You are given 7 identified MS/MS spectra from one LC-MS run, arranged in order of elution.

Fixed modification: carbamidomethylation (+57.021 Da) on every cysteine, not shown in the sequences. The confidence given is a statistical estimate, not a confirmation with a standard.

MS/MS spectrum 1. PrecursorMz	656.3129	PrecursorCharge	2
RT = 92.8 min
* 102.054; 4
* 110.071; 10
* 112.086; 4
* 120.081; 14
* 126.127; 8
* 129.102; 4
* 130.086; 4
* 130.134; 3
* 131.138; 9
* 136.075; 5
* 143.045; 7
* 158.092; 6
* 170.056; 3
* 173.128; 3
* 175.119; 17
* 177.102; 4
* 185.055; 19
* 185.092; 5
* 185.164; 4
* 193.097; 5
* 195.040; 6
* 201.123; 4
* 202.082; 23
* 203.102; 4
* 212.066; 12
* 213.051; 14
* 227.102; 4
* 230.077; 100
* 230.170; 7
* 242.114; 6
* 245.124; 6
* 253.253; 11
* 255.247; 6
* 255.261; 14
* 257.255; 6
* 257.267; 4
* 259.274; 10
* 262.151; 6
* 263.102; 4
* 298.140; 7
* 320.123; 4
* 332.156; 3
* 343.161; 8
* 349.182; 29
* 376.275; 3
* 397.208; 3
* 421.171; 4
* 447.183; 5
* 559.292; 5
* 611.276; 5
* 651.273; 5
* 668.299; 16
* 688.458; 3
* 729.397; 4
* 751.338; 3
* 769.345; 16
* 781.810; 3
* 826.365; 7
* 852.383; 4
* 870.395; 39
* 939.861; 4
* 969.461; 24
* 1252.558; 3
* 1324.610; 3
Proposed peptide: DNIVTTGFDSSR [0.99]
Share of listed intensity explained: 65% | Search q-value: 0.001 | From protein: Coronin (MGAL_10B069453, A0A8B6CM73)
Peaks accounted for:
* 102.054; 4 [unknown]
* 110.071; 10 [unknown]
* 112.086; 4 [immonium R-NH3]
* 120.081; 14 [immonium F]
* 126.127; 8 [unknown]
* 129.102; 4 [unknown]
* 130.086; 4 [unknown]
* 130.134; 3 [unknown]
* 131.138; 9 [unknown]
* 136.075; 5 [unknown]
* 143.045; 7 [unknown]
* 158.092; 6 [y1-NH3]
* 170.056; 3 [unknown]
* 173.128; 3 [internal-VT-CO]
* 175.119; 17 [y1]
* 177.102; 4 [unknown]
* 185.055; 19 [unknown]
* 185.092; 5 [internal-TT-H2O]
* 185.164; 4 [unknown]
* 193.097; 5 [unknown]
* 195.040; 6 [unknown]
* 201.123; 4 [internal-VT]
* 202.082; 23 [a2]
* 203.102; 4 [internal-TT]
* 212.066; 12 [b2-H2O]
* 213.051; 14 [b2-NH3]
* 227.102; 4 [unknown]
* 230.077; 100 [b2]
* 230.170; 7 [unknown]
* 242.114; 6 [unknown]
* 245.124; 6 [y2-NH3]
* 253.253; 11 [unknown]
* 255.247; 6 [unknown]
* 255.261; 14 [unknown]
* 257.255; 6 [unknown]
* 257.267; 4 [unknown]
* 259.274; 10 [unknown]
* 262.151; 6 [y2]
* 263.102; 4 [internal-FD]
* 298.140; 7 [unknown]
* 320.123; 4 [internal-GFD]
* 332.156; 3 [y3-NH3]
* 343.161; 8 [b3]
* 349.182; 29 [y3]
* 376.275; 3 [unknown]
* 397.208; 3 [unknown]
* 421.171; 4 [internal-TGFD]
* 447.183; 5 [y4-NH3]
* 559.292; 5 [unknown]
* 611.276; 5 [y5]
* 651.273; 5 [y6-NH3]
* 668.299; 16 [y6]
* 688.458; 3 [unknown]
* 729.397; 4 [unknown]
* 751.338; 3 [y7-H2O]
* 769.345; 16 [y7]
* 781.810; 3 [unknown]
* 826.365; 7 [unknown]
* 852.383; 4 [y8-H2O]
* 870.395; 39 [y8]
* 939.861; 4 [unknown]
* 969.461; 24 [y9]
* 1252.558; 3 [unknown]
* 1324.610; 3 [unknown]

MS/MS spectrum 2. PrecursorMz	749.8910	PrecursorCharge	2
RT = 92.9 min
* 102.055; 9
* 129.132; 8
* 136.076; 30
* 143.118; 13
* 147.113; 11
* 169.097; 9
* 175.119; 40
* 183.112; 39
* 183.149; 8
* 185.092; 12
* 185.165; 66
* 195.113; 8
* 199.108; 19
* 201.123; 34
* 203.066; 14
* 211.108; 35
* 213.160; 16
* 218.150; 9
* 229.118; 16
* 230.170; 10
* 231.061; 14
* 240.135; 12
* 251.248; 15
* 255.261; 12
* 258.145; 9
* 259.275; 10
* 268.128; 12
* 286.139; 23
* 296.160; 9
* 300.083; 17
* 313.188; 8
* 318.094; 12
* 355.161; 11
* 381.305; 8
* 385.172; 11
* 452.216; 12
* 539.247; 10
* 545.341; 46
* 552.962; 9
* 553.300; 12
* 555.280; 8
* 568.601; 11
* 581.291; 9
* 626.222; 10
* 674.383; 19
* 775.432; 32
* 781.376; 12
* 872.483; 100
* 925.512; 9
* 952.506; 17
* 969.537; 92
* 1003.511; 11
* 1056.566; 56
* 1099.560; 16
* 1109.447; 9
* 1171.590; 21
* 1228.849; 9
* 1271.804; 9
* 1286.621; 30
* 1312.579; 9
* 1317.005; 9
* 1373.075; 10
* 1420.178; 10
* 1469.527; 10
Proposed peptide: IVDDSPPTEGVTLR [0.99]
Share of listed intensity explained: 66% | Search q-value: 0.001 | From protein: Beta-chimaerin (MGAL_10B043909, A0A8B6GY58)
Peaks accounted for:
* 102.055; 9 [immonium E]
* 129.132; 8 [unknown]
* 136.076; 30 [unknown]
* 143.118; 13 [unknown]
* 147.113; 11 [unknown]
* 169.097; 9 [unknown]
* 175.119; 40 [y1]
* 183.112; 39 [internal-VT-H2O]
* 183.149; 8 [unknown]
* 185.092; 12 [internal-SP]
* 185.165; 66 [a2]
* 195.113; 8 [internal-PP]
* 199.108; 19 [internal-PT]
* 201.123; 34 [internal-VT]
* 203.066; 14 [internal-DS]
* 211.108; 35 [unknown]
* 213.160; 16 [b2]
* 218.150; 9 [unknown]
* 229.118; 16 [unknown]
* 230.170; 10 [unknown]
* 231.061; 14 [internal-DD]
* 240.135; 12 [internal-GVT-H2O]
* 251.248; 15 [unknown]
* 255.261; 12 [unknown]
* 258.145; 9 [internal-GVT]
* 259.275; 10 [unknown]
* 268.128; 12 [internal-EGV-H2O]
* 286.139; 23 [internal-EGV]
* 296.160; 9 [internal-PPT]
* 300.083; 17 [internal-DDS-H2O]
* 313.188; 8 [unknown]
* 318.094; 12 [internal-DDS]
* 355.161; 11 [unknown]
* 381.305; 8 [unknown]
* 385.172; 11 [internal-PTEG]
* 452.216; 12 [unknown]
* 539.247; 10 [unknown]
* 545.341; 46 [y5]
* 552.962; 9 [unknown]
* 553.300; 12 [unknown]
* 555.280; 8 [unknown]
* 568.601; 11 [unknown]
* 581.291; 9 [internal-PPTEGV]
* 626.222; 10 [unknown]
* 674.383; 19 [y6]
* 775.432; 32 [y7]
* 781.376; 12 [unknown]
* 872.483; 100 [y8]
* 925.512; 9 [unknown]
* 952.506; 17 [y9-NH3]
* 969.537; 92 [y9]
* 1003.511; 11 [unknown]
* 1056.566; 56 [y10]
* 1099.560; 16 [unknown]
* 1109.447; 9 [unknown]
* 1171.590; 21 [y11]
* 1228.849; 9 [unknown]
* 1271.804; 9 [unknown]
* 1286.621; 30 [y12]
* 1312.579; 9 [unknown]
* 1317.005; 9 [unknown]
* 1373.075; 10 [unknown]
* 1420.178; 10 [unknown]
* 1469.527; 10 [unknown]

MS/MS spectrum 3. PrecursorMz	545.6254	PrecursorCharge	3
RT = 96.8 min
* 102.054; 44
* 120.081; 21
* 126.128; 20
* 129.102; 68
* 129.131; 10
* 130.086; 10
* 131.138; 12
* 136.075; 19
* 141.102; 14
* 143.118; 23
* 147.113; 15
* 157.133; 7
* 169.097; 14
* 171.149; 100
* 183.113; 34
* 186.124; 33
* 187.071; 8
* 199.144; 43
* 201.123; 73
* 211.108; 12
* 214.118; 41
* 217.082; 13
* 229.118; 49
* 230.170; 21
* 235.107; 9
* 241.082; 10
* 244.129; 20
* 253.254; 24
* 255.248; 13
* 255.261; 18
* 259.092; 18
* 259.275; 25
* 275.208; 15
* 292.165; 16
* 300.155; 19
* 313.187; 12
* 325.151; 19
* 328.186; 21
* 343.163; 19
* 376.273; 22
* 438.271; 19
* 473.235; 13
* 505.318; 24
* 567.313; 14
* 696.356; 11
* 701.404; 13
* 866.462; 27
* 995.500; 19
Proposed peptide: VVEVNVEGLEEYKK [0.99]
Share of listed intensity explained: 44% | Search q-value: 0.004 | From protein: Thioredoxin domain-containing protein 17 (MGAL_10B091914, A0A8B6C797)
Peaks accounted for:
* 102.054; 44 [immonium E]
* 120.081; 21 [unknown]
* 126.128; 20 [unknown]
* 129.102; 68 [y1-H2O]
* 129.131; 10 [unknown]
* 130.086; 10 [y1-NH3]
* 131.138; 12 [unknown]
* 136.075; 19 [immonium Y]
* 141.102; 14 [unknown]
* 143.118; 23 [unknown]
* 147.113; 15 [y1]
* 157.133; 7 [unknown]
* 169.097; 14 [unknown]
* 171.149; 100 [a2]
* 183.113; 34 [unknown]
* 186.124; 33 [unknown]
* 187.071; 8 [unknown]
* 199.144; 43 [b2]
* 201.123; 73 [unknown]
* 211.108; 12 [unknown]
* 214.118; 41 [unknown]
* 217.082; 13 [unknown]
* 229.118; 49 [unknown]
* 230.170; 21 [unknown]
* 235.107; 9 [unknown]
* 241.082; 10 [unknown]
* 244.129; 20 [unknown]
* 253.254; 24 [unknown]
* 255.248; 13 [unknown]
* 255.261; 18 [unknown]
* 259.092; 18 [unknown]
* 259.275; 25 [unknown]
* 275.208; 15 [y2]
* 292.165; 16 [unknown]
* 300.155; 19 [internal-EGL]
* 313.187; 12 [internal-VNV]
* 325.151; 19 [internal-EVN-H2O]
* 328.186; 21 [b3]
* 343.163; 19 [internal-EVN]
* 376.273; 22 [unknown]
* 438.271; 19 [y3]
* 473.235; 13 [unknown]
* 505.318; 24 [unknown]
* 567.313; 14 [y4]
* 696.356; 11 [y5]
* 701.404; 13 [unknown]
* 866.462; 27 [y7]
* 995.500; 19 [y8]

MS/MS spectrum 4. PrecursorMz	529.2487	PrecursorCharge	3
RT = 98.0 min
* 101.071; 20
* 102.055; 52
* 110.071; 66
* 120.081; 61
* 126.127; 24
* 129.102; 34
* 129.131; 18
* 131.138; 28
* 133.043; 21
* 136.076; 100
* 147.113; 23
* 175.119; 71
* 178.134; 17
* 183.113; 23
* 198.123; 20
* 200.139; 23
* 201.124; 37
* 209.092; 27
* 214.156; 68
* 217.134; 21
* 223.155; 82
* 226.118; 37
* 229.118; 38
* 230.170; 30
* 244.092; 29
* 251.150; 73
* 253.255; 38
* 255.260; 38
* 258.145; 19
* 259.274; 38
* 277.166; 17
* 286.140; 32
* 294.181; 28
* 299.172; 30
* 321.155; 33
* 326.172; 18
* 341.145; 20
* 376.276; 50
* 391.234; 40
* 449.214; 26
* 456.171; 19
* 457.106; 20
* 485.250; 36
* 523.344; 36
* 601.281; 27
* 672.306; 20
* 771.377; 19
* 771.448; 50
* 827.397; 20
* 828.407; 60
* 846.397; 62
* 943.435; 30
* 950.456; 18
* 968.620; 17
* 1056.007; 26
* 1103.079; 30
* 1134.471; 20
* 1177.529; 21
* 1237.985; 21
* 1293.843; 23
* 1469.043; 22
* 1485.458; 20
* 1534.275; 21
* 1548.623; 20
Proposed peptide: HIDTCLPQDDPFK [0.90]
Share of listed intensity explained: 27% | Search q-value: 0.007
Peaks accounted for:
* 101.071; 20 [immonium Q]
* 102.055; 52 [unknown]
* 110.071; 66 [immonium H]
* 120.081; 61 [immonium F]
* 126.127; 24 [unknown]
* 129.102; 34 [y1-H2O]
* 129.131; 18 [unknown]
* 131.138; 28 [unknown]
* 133.043; 21 [immonium C(cam)]
* 136.076; 100 [unknown]
* 147.113; 23 [y1]
* 175.119; 71 [unknown]
* 178.134; 17 [unknown]
* 183.113; 23 [unknown]
* 198.123; 20 [unknown]
* 200.139; 23 [unknown]
* 201.124; 37 [unknown]
* 209.092; 27 [unknown]
* 214.156; 68 [unknown]
* 217.134; 21 [unknown]
* 223.155; 82 [a2]
* 226.118; 37 [unknown]
* 229.118; 38 [unknown]
* 230.170; 30 [unknown]
* 244.092; 29 [unknown]
* 251.150; 73 [b2]
* 253.255; 38 [unknown]
* 255.260; 38 [unknown]
* 258.145; 19 [unknown]
* 259.274; 38 [unknown]
* 277.166; 17 [unknown]
* 286.140; 32 [unknown]
* 294.181; 28 [y2]
* 299.172; 30 [unknown]
* 321.155; 33 [unknown]
* 326.172; 18 [unknown]
* 341.145; 20 [internal-PQD]
* 376.276; 50 [unknown]
* 391.234; 40 [y3]
* 449.214; 26 [b4-H2O]
* 456.171; 19 [internal-PQDD]
* 457.106; 20 [unknown]
* 485.250; 36 [unknown]
* 523.344; 36 [unknown]
* 601.281; 27 [unknown]
* 672.306; 20 [unknown]
* 771.377; 19 [unknown]
* 771.448; 50 [unknown]
* 827.397; 20 [unknown]
* 828.407; 60 [unknown]
* 846.397; 62 [y7]
* 943.435; 30 [unknown]
* 950.456; 18 [unknown]
* 968.620; 17 [unknown]
* 1056.007; 26 [unknown]
* 1103.079; 30 [unknown]
* 1134.471; 20 [unknown]
* 1177.529; 21 [unknown]
* 1237.985; 21 [unknown]
* 1293.843; 23 [unknown]
* 1469.043; 22 [unknown]
* 1485.458; 20 [unknown]
* 1534.275; 21 [unknown]
* 1548.623; 20 [unknown]

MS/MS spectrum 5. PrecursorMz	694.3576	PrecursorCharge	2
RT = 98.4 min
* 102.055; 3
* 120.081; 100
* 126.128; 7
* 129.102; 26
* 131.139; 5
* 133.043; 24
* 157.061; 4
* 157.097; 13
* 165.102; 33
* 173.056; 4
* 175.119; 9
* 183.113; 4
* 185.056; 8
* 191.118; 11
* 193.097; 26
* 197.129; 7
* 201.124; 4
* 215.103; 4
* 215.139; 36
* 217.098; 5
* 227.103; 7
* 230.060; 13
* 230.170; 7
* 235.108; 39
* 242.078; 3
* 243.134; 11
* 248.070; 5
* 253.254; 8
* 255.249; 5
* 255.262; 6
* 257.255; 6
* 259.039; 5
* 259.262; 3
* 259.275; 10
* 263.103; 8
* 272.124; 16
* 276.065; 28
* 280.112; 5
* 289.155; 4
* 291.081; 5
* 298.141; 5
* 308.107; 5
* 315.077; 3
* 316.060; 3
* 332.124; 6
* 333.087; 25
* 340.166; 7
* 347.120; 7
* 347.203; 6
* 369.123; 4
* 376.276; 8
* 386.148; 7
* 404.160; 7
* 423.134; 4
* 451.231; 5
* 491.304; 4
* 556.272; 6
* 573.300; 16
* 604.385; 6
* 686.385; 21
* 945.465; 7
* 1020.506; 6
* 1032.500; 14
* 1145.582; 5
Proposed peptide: ELLSSGDIPEATR [0.99]
Share of listed intensity explained: 19% | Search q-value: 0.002 | From protein: Programmed cell death protein 4 (MGAL_10B022127, A0A8B6GZ77)
Peaks accounted for:
* 102.055; 3 [a1]
* 120.081; 100 [unknown]
* 126.128; 7 [unknown]
* 129.102; 26 [unknown]
* 131.139; 5 [unknown]
* 133.043; 24 [unknown]
* 157.061; 4 [unknown]
* 157.097; 13 [unknown]
* 165.102; 33 [unknown]
* 173.056; 4 [unknown]
* 175.119; 9 [y1]
* 183.113; 4 [unknown]
* 185.056; 8 [unknown]
* 191.118; 11 [unknown]
* 193.097; 26 [unknown]
* 197.129; 7 [unknown]
* 201.124; 4 [unknown]
* 215.103; 4 [unknown]
* 215.139; 36 [a2]
* 217.098; 5 [unknown]
* 227.103; 7 [unknown]
* 230.060; 13 [unknown]
* 230.170; 7 [unknown]
* 235.108; 39 [unknown]
* 242.078; 3 [unknown]
* 243.134; 11 [b2]
* 248.070; 5 [unknown]
* 253.254; 8 [unknown]
* 255.249; 5 [unknown]
* 255.262; 6 [unknown]
* 257.255; 6 [unknown]
* 259.039; 5 [unknown]
* 259.262; 3 [unknown]
* 259.275; 10 [unknown]
* 263.103; 8 [unknown]
* 272.124; 16 [unknown]
* 276.065; 28 [unknown]
* 280.112; 5 [unknown]
* 289.155; 4 [unknown]
* 291.081; 5 [unknown]
* 298.141; 5 [unknown]
* 308.107; 5 [unknown]
* 315.077; 3 [unknown]
* 316.060; 3 [unknown]
* 332.124; 6 [unknown]
* 333.087; 25 [unknown]
* 340.166; 7 [unknown]
* 347.120; 7 [unknown]
* 347.203; 6 [y3]
* 369.123; 4 [unknown]
* 376.276; 8 [unknown]
* 386.148; 7 [unknown]
* 404.160; 7 [unknown]
* 423.134; 4 [unknown]
* 451.231; 5 [unknown]
* 491.304; 4 [unknown]
* 556.272; 6 [y5-NH3]
* 573.300; 16 [y5]
* 604.385; 6 [unknown]
* 686.385; 21 [y6]
* 945.465; 7 [y9]
* 1020.506; 6 [unknown]
* 1032.500; 14 [y10]
* 1145.582; 5 [y11]

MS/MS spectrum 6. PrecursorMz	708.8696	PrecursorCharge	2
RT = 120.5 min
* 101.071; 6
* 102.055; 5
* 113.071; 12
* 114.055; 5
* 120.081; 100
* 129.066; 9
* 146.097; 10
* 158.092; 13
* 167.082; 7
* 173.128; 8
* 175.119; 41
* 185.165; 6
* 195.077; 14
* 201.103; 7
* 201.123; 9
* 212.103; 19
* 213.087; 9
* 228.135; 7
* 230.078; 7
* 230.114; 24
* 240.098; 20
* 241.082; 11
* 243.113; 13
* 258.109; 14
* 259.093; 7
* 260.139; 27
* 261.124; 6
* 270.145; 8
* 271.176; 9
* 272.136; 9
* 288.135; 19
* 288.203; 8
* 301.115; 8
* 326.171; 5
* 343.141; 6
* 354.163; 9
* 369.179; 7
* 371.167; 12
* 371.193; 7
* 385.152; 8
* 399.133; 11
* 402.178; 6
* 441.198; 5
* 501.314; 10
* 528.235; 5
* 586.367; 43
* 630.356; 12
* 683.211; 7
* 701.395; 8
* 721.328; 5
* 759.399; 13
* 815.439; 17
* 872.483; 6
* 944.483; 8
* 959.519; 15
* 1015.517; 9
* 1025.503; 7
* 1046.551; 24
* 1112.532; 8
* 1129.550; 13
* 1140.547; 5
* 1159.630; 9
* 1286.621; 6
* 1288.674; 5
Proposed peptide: QEISSIEELVNR [0.99]
Share of listed intensity explained: 33% | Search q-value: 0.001 | From protein: Signal recognition particle subunit SRP68 (MGAL_10B033792, A0A8B6H4W1)
Peaks accounted for:
* 101.071; 6 [a1]
* 102.055; 5 [immonium E]
* 113.071; 12 [unknown]
* 114.055; 5 [unknown]
* 120.081; 100 [unknown]
* 129.066; 9 [unknown]
* 146.097; 10 [unknown]
* 158.092; 13 [y1-NH3]
* 167.082; 7 [unknown]
* 173.128; 8 [unknown]
* 175.119; 41 [y1]
* 185.165; 6 [unknown]
* 195.077; 14 [unknown]
* 201.103; 7 [unknown]
* 201.123; 9 [unknown]
* 212.103; 19 [unknown]
* 213.087; 9 [unknown]
* 228.135; 7 [unknown]
* 230.078; 7 [unknown]
* 230.114; 24 [a2]
* 240.098; 20 [b2-H2O]
* 241.082; 11 [b2-NH3]
* 243.113; 13 [unknown]
* 258.109; 14 [b2]
* 259.093; 7 [unknown]
* 260.139; 27 [unknown]
* 261.124; 6 [unknown]
* 270.145; 8 [unknown]
* 271.176; 9 [unknown]
* 272.136; 9 [y2-NH3]
* 288.135; 19 [unknown]
* 288.203; 8 [unknown]
* 301.115; 8 [unknown]
* 326.171; 5 [unknown]
* 343.141; 6 [unknown]
* 354.163; 9 [b3-NH3]
* 369.179; 7 [unknown]
* 371.167; 12 [unknown]
* 371.193; 7 [b3]
* 385.152; 8 [unknown]
* 399.133; 11 [unknown]
* 402.178; 6 [unknown]
* 441.198; 5 [b4-NH3]
* 501.314; 10 [y4]
* 528.235; 5 [b5-NH3]
* 586.367; 43 [unknown]
* 630.356; 12 [y5]
* 683.211; 7 [unknown]
* 701.395; 8 [unknown]
* 721.328; 5 [unknown]
* 759.399; 13 [y6]
* 815.439; 17 [unknown]
* 872.483; 6 [y7]
* 944.483; 8 [unknown]
* 959.519; 15 [y8]
* 1015.517; 9 [unknown]
* 1025.503; 7 [unknown]
* 1046.551; 24 [y9]
* 1112.532; 8 [unknown]
* 1129.550; 13 [unknown]
* 1140.547; 5 [unknown]
* 1159.630; 9 [y10]
* 1286.621; 6 [unknown]
* 1288.674; 5 [y11]

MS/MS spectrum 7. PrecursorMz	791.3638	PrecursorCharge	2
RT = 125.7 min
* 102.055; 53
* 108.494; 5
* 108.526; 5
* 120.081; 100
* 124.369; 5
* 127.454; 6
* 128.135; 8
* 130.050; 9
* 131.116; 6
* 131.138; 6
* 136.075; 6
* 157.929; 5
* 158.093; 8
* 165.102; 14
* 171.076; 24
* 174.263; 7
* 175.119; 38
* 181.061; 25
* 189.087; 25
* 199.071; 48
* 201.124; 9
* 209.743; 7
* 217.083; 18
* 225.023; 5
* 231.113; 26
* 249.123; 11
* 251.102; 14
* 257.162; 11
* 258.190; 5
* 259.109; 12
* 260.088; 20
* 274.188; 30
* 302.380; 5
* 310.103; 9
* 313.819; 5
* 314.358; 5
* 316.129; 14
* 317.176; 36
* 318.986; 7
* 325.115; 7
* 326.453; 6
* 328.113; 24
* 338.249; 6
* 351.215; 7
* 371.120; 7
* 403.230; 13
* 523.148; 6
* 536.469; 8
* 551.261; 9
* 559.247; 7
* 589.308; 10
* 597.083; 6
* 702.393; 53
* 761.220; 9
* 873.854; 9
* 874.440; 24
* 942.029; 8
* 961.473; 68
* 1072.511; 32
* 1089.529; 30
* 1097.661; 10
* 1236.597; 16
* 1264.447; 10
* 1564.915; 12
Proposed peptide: ESEFQSGDLWEVR [0.99]
Share of listed intensity explained: 61% | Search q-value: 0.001
Peaks accounted for:
* 102.055; 53 [a1]
* 108.494; 5 [unknown]
* 108.526; 5 [unknown]
* 120.081; 100 [immonium F]
* 124.369; 5 [unknown]
* 127.454; 6 [unknown]
* 128.135; 8 [unknown]
* 130.050; 9 [unknown]
* 131.116; 6 [unknown]
* 131.138; 6 [unknown]
* 136.075; 6 [unknown]
* 157.929; 5 [unknown]
* 158.093; 8 [y1-NH3]
* 165.102; 14 [unknown]
* 171.076; 24 [unknown]
* 174.263; 7 [unknown]
* 175.119; 38 [y1]
* 181.061; 25 [unknown]
* 189.087; 25 [a2]
* 199.071; 48 [b2-H2O]
* 201.124; 9 [unknown]
* 209.743; 7 [unknown]
* 217.083; 18 [b2]
* 225.023; 5 [unknown]
* 231.113; 26 [unknown]
* 249.123; 11 [unknown]
* 251.102; 14 [unknown]
* 257.162; 11 [y2-NH3]
* 258.190; 5 [unknown]
* 259.109; 12 [unknown]
* 260.088; 20 [internal-SGD]
* 274.188; 30 [y2]
* 302.380; 5 [unknown]
* 310.103; 9 [unknown]
* 313.819; 5 [unknown]
* 314.358; 5 [unknown]
* 316.129; 14 [internal-WE]
* 317.176; 36 [unknown]
* 318.986; 7 [unknown]
* 325.115; 7 [unknown]
* 326.453; 6 [unknown]
* 328.113; 24 [b3-H2O]
* 338.249; 6 [unknown]
* 351.215; 7 [unknown]
* 371.120; 7 [unknown]
* 403.230; 13 [y3]
* 523.148; 6 [unknown]
* 536.469; 8 [unknown]
* 551.261; 9 [unknown]
* 559.247; 7 [unknown]
* 589.308; 10 [y4]
* 597.083; 6 [unknown]
* 702.393; 53 [y5]
* 761.220; 9 [unknown]
* 873.854; 9 [unknown]
* 874.440; 24 [y7]
* 942.029; 8 [unknown]
* 961.473; 68 [y8]
* 1072.511; 32 [y9-NH3]
* 1089.529; 30 [y9]
* 1097.661; 10 [unknown]
* 1236.597; 16 [y10]
* 1264.447; 10 [unknown]
* 1564.915; 12 [unknown]

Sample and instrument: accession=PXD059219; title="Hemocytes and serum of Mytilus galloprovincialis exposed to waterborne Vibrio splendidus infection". Origin (species): Mytilus galloprovincialis. Sample conditions: run type: fraction series; material: hemocytes; tmt mix: 5 control and 5 Vibrio splendidus infected pools; fraction: high pH fraction 1. For digestion, trypsin was used. Note that the instrument was LTQ Orbitrap Elite.